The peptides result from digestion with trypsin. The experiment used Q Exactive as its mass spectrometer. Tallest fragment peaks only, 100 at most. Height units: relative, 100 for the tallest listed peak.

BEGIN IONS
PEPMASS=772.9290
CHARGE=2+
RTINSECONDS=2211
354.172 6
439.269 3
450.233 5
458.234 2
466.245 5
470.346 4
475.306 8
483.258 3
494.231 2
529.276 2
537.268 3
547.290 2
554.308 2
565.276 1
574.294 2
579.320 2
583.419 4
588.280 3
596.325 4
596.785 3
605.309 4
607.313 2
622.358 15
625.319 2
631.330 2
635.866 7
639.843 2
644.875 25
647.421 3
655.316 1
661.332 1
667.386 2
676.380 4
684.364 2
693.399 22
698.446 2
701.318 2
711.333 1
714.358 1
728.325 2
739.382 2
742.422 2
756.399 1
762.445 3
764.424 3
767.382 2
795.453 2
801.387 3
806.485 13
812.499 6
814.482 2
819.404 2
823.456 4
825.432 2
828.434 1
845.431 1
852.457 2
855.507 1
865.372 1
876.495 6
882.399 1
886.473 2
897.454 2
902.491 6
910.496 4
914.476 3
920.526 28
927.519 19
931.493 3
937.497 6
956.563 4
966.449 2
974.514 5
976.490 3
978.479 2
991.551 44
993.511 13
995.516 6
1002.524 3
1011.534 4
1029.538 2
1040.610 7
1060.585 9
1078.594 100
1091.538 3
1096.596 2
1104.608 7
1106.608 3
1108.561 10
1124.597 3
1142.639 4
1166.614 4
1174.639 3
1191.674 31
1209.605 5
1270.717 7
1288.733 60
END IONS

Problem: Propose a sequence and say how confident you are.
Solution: AANPLSANLAFNTIK, probability 99%

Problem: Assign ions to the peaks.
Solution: 1078.594: y10+, 1288.733: y12+, 991.551: y9+, 1191.674: y11+, 920.526: y8+, 644.875: y12++, 693.399: y6+, 622.358: y5+, 806.485: y7+, 1060.585: y10-H2O+, 635.866: y12-H2O++, 1270.717: y12-H2O+, 354.172: b4+, 974.514: y9-NH3+, 450.233: b5-NH3+, 1166.614: b12-H2O+, 537.268: b6-NH3+, 1174.639: y11-NH3+, 764.424: prec-NH3++, 483.258: PLSAN internal, 852.457: b9+, 625.319: b7+, 739.382: b8+, 607.313: b7-H2O+